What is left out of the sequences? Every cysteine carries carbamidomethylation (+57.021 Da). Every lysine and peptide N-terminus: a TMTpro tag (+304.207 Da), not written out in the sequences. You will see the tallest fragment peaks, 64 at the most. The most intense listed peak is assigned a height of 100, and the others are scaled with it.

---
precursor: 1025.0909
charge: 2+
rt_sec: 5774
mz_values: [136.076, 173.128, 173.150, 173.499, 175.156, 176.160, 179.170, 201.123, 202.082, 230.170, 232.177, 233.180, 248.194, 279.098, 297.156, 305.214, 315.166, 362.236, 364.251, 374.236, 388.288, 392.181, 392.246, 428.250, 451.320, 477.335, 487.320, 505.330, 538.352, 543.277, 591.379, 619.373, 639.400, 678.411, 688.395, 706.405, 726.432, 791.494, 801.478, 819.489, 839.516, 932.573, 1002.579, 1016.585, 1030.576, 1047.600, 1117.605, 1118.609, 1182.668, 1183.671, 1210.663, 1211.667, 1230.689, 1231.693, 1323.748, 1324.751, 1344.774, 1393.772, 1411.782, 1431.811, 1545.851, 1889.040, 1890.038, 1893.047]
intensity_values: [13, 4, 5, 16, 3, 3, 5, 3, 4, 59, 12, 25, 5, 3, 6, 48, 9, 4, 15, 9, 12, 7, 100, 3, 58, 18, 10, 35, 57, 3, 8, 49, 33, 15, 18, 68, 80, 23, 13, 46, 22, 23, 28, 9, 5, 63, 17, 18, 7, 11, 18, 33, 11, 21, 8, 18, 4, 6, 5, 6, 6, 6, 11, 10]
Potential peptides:
1. SINSILDYISTSK (99%)
Modifications: only the fixed ones
Precursor mass error: +1.1 ppm
Bond coverage: 12 of 12
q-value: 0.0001
Species: Rattus norvegicus
Peak assignments: 136.076 imm Y; 173.128 internal SI-CO; 201.123 internal SI; 202.082 internal NS; 279.098 internal DY; 297.156 internal INS-H2O; 305.214 cleaved tag; 315.166 internal INS; 364.251 a1+; 392.181 internal LDY; 392.246 b1+; 428.250 internal INSI; 451.320 y1+; 477.335 a2+; 487.320 b2-H2O+; 505.330 b2+; 538.352 y2+; 591.379 a3+; 619.373 b3+; 639.400 y3+; 678.411 a4+; 688.395 b4-H2O+; 706.405 b4+; 726.432 y4+; 791.494 a5+; 801.478 b5-H2O+; 819.489 b5+; 839.516 y5+; 932.573 b6+; 1002.579 y6+; 1016.585 p-NH3++; 1030.576 b7-NH3+; 1047.600 b7+; 1117.605 y7+; 1118.609 y7+ isotope; 1182.668 a8+; 1210.663 b8+; 1230.689 y8+; 1323.748 b9+

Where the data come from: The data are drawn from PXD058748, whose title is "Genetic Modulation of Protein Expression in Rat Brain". organism=Rattus norvegicus. Experimental condition: material: whole brain. Digested with trypsin. Acquisition details: instrument Orbitrap Fusion, fragmentation HCD.